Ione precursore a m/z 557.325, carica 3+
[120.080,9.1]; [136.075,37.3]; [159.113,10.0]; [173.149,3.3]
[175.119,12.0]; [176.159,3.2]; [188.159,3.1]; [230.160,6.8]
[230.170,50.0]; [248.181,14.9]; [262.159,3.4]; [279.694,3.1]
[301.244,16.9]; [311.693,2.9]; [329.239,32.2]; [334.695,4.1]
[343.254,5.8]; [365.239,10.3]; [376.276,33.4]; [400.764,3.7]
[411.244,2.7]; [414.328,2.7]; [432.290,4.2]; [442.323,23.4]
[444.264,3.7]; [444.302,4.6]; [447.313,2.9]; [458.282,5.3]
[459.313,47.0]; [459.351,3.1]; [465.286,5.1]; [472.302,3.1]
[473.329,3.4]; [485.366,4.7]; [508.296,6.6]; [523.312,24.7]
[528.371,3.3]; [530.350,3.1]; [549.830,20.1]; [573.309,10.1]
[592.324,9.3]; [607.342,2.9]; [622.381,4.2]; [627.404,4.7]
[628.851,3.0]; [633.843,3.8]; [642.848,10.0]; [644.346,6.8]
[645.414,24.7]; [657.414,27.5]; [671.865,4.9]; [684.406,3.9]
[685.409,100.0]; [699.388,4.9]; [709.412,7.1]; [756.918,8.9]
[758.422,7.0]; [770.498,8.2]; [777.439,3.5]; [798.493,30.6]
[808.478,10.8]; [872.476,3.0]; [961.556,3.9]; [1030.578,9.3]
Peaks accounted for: 685.409: b4, 230.170: tag ion, 459.313: y2-CH4SO, 136.075: Imm-Y, 376.276: y1, 329.239: b1, 798.493: b5, 657.414: a4, 523.312: y2, 645.414: y4-CH4SO, 442.323: b2, 301.244: a1, 808.478: y5-CH4SO, 1030.578: b7-H2O, 770.498: a5, 709.412: y4, 230.160: y2-CH4SO 2+, 622.381: y3, 961.556: b6, 262.159: y2 2+, 528.371: a3, 279.694: y3-CH4SO 2+, 872.476: y5, 311.693: y3 2+, 414.328: a2
ID: (tmt)-VLNELYSVM(ox)K(tmt)
Assignment confidence: 99%
Modifications: a TMT 6/10/11-plex tag on the N-terminus, oxidation on M9 and a TMT 6/10/11-plex tag on K10
Chemical formula: C70[13C]8H130N14[15N]2O21S
Calculated mass: 1668.9526 Da
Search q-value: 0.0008
Source protein: SLIT-ROBO Rho GTPase-activating protein 2 (Srgap2, D4A208)
Protein positions: 156-165
Measured neutral mass: 1668.953 Da
Stretches of unproven order: N3-E4

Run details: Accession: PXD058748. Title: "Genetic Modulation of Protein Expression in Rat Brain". The sample was taken from Rattus norvegicus. Sample details: material: whole brain. Digest: trypsin. Fragment spectra were generated by HCD and measured on Orbitrap Fusion.